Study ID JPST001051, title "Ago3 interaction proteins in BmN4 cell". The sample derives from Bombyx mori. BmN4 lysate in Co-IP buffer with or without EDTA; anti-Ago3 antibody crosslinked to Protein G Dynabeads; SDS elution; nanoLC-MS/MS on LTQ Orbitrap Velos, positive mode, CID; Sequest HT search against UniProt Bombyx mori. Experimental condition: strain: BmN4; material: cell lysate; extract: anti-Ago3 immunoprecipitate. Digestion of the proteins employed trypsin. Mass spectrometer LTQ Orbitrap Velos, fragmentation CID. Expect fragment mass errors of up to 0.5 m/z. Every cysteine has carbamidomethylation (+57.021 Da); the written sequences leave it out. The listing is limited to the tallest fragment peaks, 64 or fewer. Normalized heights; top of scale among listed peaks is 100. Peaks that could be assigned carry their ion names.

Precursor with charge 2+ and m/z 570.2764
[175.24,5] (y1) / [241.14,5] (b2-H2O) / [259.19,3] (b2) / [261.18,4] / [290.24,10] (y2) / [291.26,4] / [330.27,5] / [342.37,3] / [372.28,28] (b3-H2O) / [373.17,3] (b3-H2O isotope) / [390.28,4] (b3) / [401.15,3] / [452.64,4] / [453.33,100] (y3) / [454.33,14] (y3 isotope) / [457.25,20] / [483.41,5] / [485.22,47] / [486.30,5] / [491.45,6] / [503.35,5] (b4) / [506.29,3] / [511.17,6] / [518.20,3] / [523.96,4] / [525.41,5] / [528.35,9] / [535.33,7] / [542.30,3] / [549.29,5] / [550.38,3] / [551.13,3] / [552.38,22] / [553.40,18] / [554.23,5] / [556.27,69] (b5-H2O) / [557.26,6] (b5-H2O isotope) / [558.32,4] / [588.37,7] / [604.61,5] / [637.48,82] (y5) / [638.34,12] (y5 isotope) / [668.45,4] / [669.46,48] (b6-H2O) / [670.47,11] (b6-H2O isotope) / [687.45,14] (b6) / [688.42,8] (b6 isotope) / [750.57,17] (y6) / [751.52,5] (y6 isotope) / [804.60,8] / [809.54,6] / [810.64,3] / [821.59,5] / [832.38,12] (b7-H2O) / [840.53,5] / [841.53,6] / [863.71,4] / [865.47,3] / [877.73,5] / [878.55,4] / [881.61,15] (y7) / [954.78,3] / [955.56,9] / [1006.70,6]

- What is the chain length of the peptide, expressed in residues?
  It contains 9 residues.

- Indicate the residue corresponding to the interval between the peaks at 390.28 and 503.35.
  The spacing comes out at 113.07. That corresponds to leucine or isoleucine (L/I), residue mass 113.08.

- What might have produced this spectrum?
  - EEMLALYDR: 99%

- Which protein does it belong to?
  GYF domain-containing protein (A0A8R2M064), residues 84 to 92 (other genes whose proteins hold it: 9).

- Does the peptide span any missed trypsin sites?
  None.